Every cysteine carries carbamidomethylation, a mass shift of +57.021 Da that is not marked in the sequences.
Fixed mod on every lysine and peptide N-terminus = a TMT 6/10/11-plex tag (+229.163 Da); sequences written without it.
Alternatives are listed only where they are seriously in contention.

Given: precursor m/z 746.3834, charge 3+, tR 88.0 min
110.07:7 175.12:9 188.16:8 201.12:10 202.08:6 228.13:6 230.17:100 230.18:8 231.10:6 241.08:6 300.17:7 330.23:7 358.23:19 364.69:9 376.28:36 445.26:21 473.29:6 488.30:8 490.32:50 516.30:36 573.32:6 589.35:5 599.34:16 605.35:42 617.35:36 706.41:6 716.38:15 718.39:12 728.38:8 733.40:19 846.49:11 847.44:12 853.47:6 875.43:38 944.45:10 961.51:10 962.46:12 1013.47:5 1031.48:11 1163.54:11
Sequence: QSATEESSNLDLQDNK (0.99)
Modified residues: only the fixed ones | Calculated mass: 2236.1225 Da | Share of listed intensity explained: 85% | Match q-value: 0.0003
Peak identities:
202.08	internal SN
228.13	internal NL
230.17	tag ion
231.10	internal TE
330.23	a(1)
358.23	b(1)
376.28	y(1)
445.26	b(2)
473.29	y(2)-NH3
488.30	a(3)
490.32	y(2)
516.30	b(3)
589.35	a(4)
599.34	b(4)-H2O
605.35	y(3)
617.35	b(4)
716.38	y(4)-NH3
728.38	b(5)-H2O
733.40	y(4)
846.49	y(5)
847.44	a(6)
875.43	b(6)
944.45	b(7)-H2O
961.51	y(6)
962.46	b(7)
1031.48	b(8)-H2O
1163.54	b(9)

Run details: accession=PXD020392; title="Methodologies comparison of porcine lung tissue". The sample is from Sus scrofa domesticus. The sample: material: lung tissue; tmt mix: control and hydrogen sulfide inhalation lung samples; fraction: fraction 4. Digestion of the proteins employed trypsin. Spectra were acquired by HCD fragmentation; the instrument was Orbitrap Fusion Lumos.